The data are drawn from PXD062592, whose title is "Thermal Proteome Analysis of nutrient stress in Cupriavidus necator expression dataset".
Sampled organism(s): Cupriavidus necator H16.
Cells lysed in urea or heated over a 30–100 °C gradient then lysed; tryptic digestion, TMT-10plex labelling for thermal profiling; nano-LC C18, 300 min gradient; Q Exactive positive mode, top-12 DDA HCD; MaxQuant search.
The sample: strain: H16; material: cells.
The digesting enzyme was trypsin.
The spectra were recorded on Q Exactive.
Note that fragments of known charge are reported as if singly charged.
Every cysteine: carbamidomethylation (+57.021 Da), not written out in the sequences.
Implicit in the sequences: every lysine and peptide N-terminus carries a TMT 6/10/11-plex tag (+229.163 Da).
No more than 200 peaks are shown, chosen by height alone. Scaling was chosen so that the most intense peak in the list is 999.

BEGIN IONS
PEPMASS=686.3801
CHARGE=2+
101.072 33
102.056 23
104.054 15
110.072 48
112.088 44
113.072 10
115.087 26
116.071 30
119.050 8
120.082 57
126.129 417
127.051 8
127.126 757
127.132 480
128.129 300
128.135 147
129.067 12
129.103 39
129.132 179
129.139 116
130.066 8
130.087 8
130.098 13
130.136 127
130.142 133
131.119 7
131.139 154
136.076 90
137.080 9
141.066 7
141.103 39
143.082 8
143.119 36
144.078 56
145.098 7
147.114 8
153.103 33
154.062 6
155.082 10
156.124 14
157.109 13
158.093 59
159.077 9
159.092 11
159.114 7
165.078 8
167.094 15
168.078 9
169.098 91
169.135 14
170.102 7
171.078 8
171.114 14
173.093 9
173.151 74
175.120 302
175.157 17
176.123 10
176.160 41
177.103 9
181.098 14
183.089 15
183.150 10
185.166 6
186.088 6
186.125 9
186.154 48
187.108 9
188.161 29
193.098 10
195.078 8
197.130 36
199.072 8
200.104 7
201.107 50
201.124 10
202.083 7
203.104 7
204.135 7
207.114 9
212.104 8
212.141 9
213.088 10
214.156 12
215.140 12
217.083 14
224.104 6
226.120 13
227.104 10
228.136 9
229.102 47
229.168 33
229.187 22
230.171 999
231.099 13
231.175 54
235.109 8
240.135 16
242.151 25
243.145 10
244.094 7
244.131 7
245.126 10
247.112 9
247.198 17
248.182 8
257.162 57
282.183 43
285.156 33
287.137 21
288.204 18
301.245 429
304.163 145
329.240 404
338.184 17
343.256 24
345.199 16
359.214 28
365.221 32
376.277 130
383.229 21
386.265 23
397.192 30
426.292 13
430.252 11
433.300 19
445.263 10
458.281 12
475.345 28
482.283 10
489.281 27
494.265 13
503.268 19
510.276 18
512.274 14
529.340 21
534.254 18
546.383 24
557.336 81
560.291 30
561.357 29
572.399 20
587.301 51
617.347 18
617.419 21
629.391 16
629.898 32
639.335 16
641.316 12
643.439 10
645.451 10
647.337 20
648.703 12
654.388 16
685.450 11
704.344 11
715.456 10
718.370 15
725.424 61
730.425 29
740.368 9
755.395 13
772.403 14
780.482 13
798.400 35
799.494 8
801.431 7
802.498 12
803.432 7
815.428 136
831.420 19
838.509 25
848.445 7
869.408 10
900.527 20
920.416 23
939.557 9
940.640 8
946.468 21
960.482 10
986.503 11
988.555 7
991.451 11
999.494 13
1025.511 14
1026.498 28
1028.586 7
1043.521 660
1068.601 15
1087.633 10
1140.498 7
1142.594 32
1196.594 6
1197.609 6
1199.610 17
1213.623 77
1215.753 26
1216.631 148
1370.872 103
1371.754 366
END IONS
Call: VPMPALTEER (0.99)
Mods: only the fixed ones; Chemical formula: C57[13C]4H103N14[15N]O18S; Calculated monoisotopic mass: 1370.7431 Da; Precursor mass error: +1.9 ppm; Cleavages seen: 9 of 9; Species: Cupriavidus necator; Order not shown by the fragments: none
Ion assignments:
* 102.06 = imm(E)
* 104.05 = imm(M)
* 112.09 = imm(R-NH3)
* 126.13 = reporter
* 127.13 = reporter
* 127.13 = reporter
* 128.13 = reporter
* 128.14 = reporter
* 129.13 = reporter
* 129.14 = reporter
* 130.14 = reporter
* 130.14 = reporter
* 131.14 = reporter
* 157.11 = y1-H2O
* 158.09 = y1-NH3
* 175.12 = y1
* 176.12 = y1 13C
* 230.17 = cleaved tag
* 231.18 = cleaved tag 13C
* 282.18 = PAL internal
* 287.14 = y2-NH3
* 301.25 = a1
* 304.16 = y2
* 329.24 = b1
* 383.23 = PALT internal
* 397.19 = PMPA internal
* 426.29 = b2
* 510.28 = PMPAL internal
* 512.27 = PALTE internal
* 529.34 = a3
* 534.25 = y4
* 557.34 = b3
* 641.32 = PALTEE internal
* 647.34 = y5
* 654.39 = b4
* 718.37 = y6
* 725.42 = b5
* 798.40 = y7-NH3
* 815.43 = y7
* 838.51 = b6
* 939.56 = b7
* 946.47 = y8
* 1025.51 = y9-H2O
* 1026.50 = y9-NH3
* 1043.52 = y9
* 1068.60 = b8
* 1371.75 = precursor